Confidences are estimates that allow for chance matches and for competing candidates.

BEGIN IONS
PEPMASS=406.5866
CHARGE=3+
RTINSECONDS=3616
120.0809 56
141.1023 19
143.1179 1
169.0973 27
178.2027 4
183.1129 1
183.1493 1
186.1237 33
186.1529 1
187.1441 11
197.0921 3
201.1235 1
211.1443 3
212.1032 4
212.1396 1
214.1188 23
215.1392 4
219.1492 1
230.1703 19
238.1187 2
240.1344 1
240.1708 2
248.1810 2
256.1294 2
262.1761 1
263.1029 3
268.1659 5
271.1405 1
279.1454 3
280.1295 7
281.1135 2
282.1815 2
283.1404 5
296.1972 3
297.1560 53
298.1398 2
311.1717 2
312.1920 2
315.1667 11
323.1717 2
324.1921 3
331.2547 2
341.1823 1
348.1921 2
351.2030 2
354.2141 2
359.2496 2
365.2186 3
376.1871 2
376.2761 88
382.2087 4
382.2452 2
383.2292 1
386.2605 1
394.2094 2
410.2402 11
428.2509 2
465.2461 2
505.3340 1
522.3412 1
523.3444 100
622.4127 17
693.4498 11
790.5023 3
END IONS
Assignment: NVTLPAVFK(tmt)
Estimated probability: 99%
Mods: a TMT 6/10/11-plex tag on K9 | Formula: C55[13C]4H97N12[15N]O14 | Theoretical neutral mass: 1216.7382 Da | Precursor error: -0.2 ppm | Explained intensity: 87% | Cleavages seen: 7 of 8 | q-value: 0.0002 | Taxon: Mus musculus | Order not shown by the fragments: N1-V2
Matched peaks:
ion	m/z
y1 +K(tmt)	376.28
y2 +F	523.34
y2++	262.18
y3 +V	622.41
y4 +A	693.45
y5 +P	790.50
b2 +NV	214.12
b3 +T	315.17
b4 +L	428.25
y1-NH3	359.25
y2-H2O	505.33
b2-NH3	197.09
b3-H2O	297.16
b3-NH3	298.14
b4-H2O	410.24
a2	186.12
internal PA-CO	141.10
internal PA	169.10
internal VT-H2O	183.11
internal LP-CO	183.15
internal TL-CO	187.14
internal VT	201.12
internal LP	211.14
internal TL	215.14
internal PAV	268.17
internal LPA	282.18
internal TLP	312.19
internal TLPA	383.23
imm F	120.08
cleaved tag	230.17

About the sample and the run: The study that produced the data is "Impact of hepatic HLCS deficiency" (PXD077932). The analysed material came from Mus musculus. Conditions of this sample: run type: fraction series; material: liver; genotype: Hlcs floxed; time: 24 h fasted; tmt mix: eGFP-injected control and iCre-injected Hlcs liver knockout; fraction: 6. The enzyme used for digestion was trypsin. Fragmentation: HCD; instrument: Orbitrap Fusion Lumos.